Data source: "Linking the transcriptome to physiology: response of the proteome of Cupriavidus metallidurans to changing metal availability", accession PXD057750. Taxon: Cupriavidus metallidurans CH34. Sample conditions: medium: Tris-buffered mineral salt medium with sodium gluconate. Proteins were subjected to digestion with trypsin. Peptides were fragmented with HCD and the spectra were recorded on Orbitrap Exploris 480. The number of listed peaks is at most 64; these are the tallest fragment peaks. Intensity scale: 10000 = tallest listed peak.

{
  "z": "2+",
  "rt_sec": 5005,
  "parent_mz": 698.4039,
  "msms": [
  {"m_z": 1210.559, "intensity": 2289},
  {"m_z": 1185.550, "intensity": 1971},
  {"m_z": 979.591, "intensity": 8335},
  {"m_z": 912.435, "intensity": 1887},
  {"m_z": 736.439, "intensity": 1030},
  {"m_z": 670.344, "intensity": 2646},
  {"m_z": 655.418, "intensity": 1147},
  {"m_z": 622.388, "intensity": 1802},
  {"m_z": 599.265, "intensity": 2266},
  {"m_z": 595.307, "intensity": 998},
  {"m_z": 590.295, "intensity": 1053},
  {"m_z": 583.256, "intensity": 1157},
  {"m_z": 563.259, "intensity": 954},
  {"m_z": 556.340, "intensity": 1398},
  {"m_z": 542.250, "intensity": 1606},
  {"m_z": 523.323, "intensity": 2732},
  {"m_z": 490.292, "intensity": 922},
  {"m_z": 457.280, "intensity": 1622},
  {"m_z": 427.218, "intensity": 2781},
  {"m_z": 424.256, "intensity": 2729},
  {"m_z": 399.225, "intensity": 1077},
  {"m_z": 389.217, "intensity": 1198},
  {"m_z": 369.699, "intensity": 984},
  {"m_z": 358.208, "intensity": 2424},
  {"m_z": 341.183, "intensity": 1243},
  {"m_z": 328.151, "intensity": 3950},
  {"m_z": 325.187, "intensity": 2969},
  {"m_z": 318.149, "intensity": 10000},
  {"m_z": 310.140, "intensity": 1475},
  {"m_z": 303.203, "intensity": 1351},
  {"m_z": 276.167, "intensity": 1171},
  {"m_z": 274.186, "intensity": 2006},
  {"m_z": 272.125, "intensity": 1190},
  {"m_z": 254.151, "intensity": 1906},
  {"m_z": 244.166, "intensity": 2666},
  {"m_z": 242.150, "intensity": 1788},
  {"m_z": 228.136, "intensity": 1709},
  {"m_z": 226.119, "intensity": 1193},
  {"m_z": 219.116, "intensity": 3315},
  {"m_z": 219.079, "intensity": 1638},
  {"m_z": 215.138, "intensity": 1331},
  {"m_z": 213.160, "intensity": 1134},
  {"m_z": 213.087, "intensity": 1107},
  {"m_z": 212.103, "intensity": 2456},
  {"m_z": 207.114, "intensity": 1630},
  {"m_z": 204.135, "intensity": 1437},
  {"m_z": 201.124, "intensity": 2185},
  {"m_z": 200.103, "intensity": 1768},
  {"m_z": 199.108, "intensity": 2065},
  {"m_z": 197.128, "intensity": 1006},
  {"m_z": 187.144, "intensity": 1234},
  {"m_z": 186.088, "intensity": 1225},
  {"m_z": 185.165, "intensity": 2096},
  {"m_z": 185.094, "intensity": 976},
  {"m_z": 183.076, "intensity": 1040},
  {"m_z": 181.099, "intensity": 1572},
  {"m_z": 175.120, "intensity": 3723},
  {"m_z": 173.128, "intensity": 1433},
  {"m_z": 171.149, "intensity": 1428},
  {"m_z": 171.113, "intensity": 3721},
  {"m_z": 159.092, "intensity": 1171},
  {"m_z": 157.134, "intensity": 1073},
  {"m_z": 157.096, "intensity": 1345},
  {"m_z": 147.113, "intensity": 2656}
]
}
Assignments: 147.113: y1+ | 244.166: y2+ | 358.208: y3+ | 457.280: y4+ | 556.340: y5+ | 655.418: y6+ | 979.591: y9+ | 490.292: y9++ | 171.113: b2+ | 318.149: b3+ | 341.183: y3-NH3+ | 254.151: b3-CH4SO+ | 325.187: internal PNI | 424.256: internal VPNI | 523.323: internal PNIVV | 622.388: internal PNIVVV
Best hit: VAM(ox)VPNIVVVNPK
Est. probability: 99%
Alternative assignments: none
Chemical formula: C63H110N16O17S
Mass error: -1.7 ppm
Matched intensity: 38%
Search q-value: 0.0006
Protein match: Extra-cytoplasmic Solute Receptor (bug, Q1LH33)
Residues: 132-144